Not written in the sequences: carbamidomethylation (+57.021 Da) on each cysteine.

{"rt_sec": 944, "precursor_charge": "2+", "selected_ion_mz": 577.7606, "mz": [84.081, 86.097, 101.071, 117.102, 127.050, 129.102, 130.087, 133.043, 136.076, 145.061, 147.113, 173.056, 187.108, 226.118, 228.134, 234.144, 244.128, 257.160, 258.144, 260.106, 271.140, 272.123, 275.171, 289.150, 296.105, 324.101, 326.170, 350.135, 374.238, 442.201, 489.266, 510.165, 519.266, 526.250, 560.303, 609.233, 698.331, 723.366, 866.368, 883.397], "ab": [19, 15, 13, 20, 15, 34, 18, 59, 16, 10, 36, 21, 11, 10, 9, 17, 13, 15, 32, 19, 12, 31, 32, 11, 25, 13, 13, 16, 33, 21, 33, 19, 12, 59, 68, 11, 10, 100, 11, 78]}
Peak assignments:
- immonium K-NH3, 84.081
- immonium Q, 101.071
- y1-H2O, 129.102
- y1-NH3, 130.087
- immonium C(cam), 133.043
- immonium Y, 136.076
- a2, 145.061
- y1, 147.113
- b2, 173.056
- int VQ, 228.134
- a3, 244.128
- y2-H2O, 257.160
- y2-NH3, 258.144
- int VC, 260.106
- b3, 272.123
- y2, 275.171
- int CY-CO, 296.105
- int CY, 324.101
- int YAD, 350.135
- y3, 374.238
- y7(2+), 442.201
- y4, 489.266
- int CYAD, 510.165
- y5, 560.303
- y6, 723.366
- y7-NH3, 866.368
- y7, 883.397
Putative peptide: GDVCYADVQK
Est. probability: 99%
Modified residues: only the fixed ones
Elemental formula: C48H75N13O18S
Matched intensity: 79%
Cleavages seen: 8 of 9
Protein match: Serine/arginine-rich splicing factor 9 (SRSF9, Q13242)
Residues: 135-144
Neutral mass: 1153.507 Da
Residues whose order the peaks leave open: G1-D2

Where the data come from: The sample was taken from Homo sapiens. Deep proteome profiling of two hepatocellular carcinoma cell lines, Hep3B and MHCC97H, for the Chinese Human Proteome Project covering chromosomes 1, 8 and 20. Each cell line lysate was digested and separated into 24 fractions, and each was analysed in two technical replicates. Conditions of this sample: run type: fraction series; strain: Hep3B; material: cells; health: hepatocellular carcinoma; method: Q Exactive, data-dependent LC-MS/MS; fraction: fraction 16. The experiment used HCD for fragmentation.